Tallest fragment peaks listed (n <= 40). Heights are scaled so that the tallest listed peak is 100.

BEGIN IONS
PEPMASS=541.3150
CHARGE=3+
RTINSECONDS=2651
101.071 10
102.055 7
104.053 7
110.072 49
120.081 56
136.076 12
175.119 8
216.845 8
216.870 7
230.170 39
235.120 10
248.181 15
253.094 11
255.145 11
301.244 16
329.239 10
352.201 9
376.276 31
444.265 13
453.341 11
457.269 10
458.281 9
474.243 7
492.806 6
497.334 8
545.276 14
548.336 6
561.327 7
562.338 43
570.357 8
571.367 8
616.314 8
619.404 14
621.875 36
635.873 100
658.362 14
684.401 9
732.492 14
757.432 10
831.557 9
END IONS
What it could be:
* (tmt)-EVLADRPLFPHV 0.95
Formula: C73[13C]4H121N18[15N]O19
Monoisotopic mass: 1620.9191 Da
Precursor mass error: +2.5 ppm
Matched intensity: 54%
Bond coverage: 7 of 11
Taxon: Rattus norvegicus
Order not fixed by the main ion series: E1-V2, A4-D5, P7-L8, H11-V12
Peak annotations:
102.055  E immonium
110.072  H immonium
120.081  F immonium
230.170  whole tag
235.120  internal PH
255.145  y2
352.201  y3
457.269  b6²⁺
458.281  b2
562.338  b8²⁺
571.367  b3
635.873  b9²⁺
684.401  b10²⁺
757.432  b5

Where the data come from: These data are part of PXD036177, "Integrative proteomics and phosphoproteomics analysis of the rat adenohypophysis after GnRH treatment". This sample is of Rattus norvegicus origin. Conditions of this sample: material: adenohypophysis; multiplexed conditions: negative control and GnRH (gonadorelin) treated. Digestion of the proteins employed trypsin. Measured on Q Exactive HF (HCD).